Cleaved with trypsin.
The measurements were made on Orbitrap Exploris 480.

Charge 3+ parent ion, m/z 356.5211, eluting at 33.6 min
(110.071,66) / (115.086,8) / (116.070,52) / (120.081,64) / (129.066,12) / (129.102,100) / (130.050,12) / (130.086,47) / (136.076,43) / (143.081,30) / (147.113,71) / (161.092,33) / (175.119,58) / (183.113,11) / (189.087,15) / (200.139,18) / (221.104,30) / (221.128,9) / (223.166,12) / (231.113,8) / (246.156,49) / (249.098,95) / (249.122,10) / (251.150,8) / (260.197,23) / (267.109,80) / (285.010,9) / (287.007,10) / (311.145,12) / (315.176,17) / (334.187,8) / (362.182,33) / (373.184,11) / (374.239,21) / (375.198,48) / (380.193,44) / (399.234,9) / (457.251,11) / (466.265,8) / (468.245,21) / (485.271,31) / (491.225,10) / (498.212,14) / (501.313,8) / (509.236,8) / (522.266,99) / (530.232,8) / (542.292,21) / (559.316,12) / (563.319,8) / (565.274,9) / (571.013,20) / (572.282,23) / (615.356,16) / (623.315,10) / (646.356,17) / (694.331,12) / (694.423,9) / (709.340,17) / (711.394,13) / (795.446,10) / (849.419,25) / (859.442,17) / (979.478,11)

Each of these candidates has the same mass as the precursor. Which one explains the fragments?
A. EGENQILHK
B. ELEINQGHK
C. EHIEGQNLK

EHIEGQNLK, option C. For the b and y ions, the match counts are 1 for A, 1 for B and 7 for C.

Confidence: 99%
Annotated peaks: {"y1-H2O": 129.102, "b2-H2O": 249.098, "b2": 267.109, "y1": 147.113, "H immonium": 110.071, "y1-NH3": 130.086, "b3": 380.193, "b3-H2O": 362.182, "y4-NH3": 485.271, "y2": 260.197, "y3": 374.239, "y5-NH3": 542.292, "y5": 559.316, "b4-H2O": 491.225, "b4": 509.236}